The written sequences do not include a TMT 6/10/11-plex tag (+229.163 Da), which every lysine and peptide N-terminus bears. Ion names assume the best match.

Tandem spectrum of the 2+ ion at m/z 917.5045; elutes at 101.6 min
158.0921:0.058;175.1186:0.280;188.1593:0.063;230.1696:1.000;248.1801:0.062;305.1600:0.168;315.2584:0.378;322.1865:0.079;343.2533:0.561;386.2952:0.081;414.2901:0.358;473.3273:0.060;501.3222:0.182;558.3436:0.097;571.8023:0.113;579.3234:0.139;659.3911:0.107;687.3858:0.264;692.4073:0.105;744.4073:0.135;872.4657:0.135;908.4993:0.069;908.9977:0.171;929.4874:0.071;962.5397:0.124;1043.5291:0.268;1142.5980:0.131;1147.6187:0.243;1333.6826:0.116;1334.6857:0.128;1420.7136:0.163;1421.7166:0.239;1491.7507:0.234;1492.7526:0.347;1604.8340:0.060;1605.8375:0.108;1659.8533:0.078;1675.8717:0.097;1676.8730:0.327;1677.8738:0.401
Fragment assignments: 175.12: y1 +R; 322.19: y2 +F; 579.32: y5 +GSI; 692.41: y6 +L; 962.54: y9 +GNV; 1147.62: y11 +GQ; 1333.68: y13 +GE; 1420.71: y14 +S; 1491.75: y15 +A; 343.25: b1 +L; 414.29: b2 +A; 501.32: b3 +S; 558.34: b4 +G; 687.39: b5 +E; 744.41: b6 +G; 872.47: b7 +Q; 929.49: b8 +G; 1043.53: b9 +N; 1142.60: b10 +V; 158.09: y1-NH3; 305.16: y2-NH3; 315.26: a1; 386.30: a2; 473.33: a3; 659.39: a5; 908.50: precursor-H2O++; 909.00: precursor-NH3++; 230.17: tag ion; 1334.69: y13 13C; 1421.72: y14 13C; 1492.75: y15 13C
Best candidate: LASGEGQGNVLGSIFR (confidence 0.99)
Precursor mass error: -0.2 ppm; Intensity explained: 83%; Bond coverage: 13 of 15; Taxon: Drosophila melanogaster; Residues whose order the peaks leave open: G12-I14

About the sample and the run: Biological source: Drosophila melanogaster. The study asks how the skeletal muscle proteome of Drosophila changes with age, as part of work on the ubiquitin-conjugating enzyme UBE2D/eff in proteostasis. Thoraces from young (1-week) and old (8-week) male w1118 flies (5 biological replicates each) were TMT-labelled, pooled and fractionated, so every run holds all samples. The sample: run type: fraction series; strain: w1118; material: thorax (skeletal muscle), male; mixed conditions: age 1 week and 8 weeks; fraction: 3. Digestion protease: trypsin. Which instrument and fragmentation? Orbitrap Fusion and HCD.